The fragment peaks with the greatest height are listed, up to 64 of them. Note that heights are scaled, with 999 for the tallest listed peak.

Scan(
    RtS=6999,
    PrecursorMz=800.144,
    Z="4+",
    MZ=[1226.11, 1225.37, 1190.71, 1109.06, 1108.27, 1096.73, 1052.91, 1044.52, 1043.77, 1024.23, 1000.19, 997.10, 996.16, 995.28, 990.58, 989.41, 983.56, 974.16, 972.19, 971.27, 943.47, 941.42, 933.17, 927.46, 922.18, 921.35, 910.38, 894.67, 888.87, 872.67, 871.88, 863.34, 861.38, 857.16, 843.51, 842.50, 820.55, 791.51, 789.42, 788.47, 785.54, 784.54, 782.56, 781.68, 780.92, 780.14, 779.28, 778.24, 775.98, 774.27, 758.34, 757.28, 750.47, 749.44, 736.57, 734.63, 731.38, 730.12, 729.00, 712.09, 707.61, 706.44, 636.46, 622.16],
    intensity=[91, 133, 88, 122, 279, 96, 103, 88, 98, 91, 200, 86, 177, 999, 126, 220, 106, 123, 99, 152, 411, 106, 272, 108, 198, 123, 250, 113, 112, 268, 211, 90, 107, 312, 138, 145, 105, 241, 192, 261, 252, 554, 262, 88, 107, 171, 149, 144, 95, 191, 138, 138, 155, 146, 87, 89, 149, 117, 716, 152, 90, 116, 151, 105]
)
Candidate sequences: {"SKWNITM(ox)ESYVVHTN(deam)YDEYAIFLTKK": "toss-up, 40%", "SKWN(deam)ITM(ox)ESYVVHTNYDEYAIFLTKK": "toss-up, 40%", "other": "long shot, 20%"}
The fragments leave the site open.
Fragment assignments, assuming the first: 636.46 -> y5, 749.44 -> y6, 820.55 -> y7, 983.56 -> y8, 872.67 -> y14++, 922.18 -> y15++, 1096.73 -> y18++, 857.16 -> y21+++, 995.28 -> y24+++, 1108.27 -> b18++

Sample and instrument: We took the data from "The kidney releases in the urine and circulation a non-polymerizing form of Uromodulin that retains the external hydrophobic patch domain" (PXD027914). Sample source (organism): Homo sapiens. Cleaved with trypsin. Frag. method: CID. Low-resolution MS/MS; allow 0.5 m/z on fragment masses.